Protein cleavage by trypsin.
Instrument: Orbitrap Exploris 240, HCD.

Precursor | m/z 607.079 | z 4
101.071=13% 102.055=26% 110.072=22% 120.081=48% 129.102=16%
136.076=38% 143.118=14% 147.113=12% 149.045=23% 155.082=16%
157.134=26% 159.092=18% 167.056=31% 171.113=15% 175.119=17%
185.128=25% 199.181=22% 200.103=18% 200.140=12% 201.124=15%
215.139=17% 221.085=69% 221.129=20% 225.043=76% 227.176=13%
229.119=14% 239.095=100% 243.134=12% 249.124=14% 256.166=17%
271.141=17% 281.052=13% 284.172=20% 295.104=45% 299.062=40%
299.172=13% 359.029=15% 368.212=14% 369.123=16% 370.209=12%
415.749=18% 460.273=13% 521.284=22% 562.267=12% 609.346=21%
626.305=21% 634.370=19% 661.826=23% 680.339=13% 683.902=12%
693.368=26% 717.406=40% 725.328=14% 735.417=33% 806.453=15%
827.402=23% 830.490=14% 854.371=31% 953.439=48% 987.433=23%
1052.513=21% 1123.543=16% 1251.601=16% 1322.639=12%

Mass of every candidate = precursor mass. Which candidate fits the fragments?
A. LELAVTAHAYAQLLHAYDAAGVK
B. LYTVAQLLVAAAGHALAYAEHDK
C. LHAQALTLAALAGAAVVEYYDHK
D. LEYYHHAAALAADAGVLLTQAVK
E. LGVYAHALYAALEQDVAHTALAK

The answer is LHAQALTLAALAGAAVVEYYDHK, option C.

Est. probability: 0.98
Peak identities: y7 953.44 | b7-H2O 717.41 | Y immonium 136.08 | b7 735.42 | y6 854.37 | E immonium 102.06 | y12^2 661.83 | H immonium 110.07 | b5 521.28 | y11^2 626.31 | y8 1052.51 | y2 284.17 | b6 634.37 | b8-H2O^2 415.75 | y3^2 200.10 | int(LAA) 256.17 | int(AQA) 271.14 | y9 1123.54 | y1-H2O 129.10 | y11 1251.60 | y5 725.33 | b7^2 368.21 | b8-H2O 830.49 | b9^2 460.27 | int(GAAV) 299.17 | Q immonium 101.07 | y1 147.11 | y4 562.27 | y12 1322.64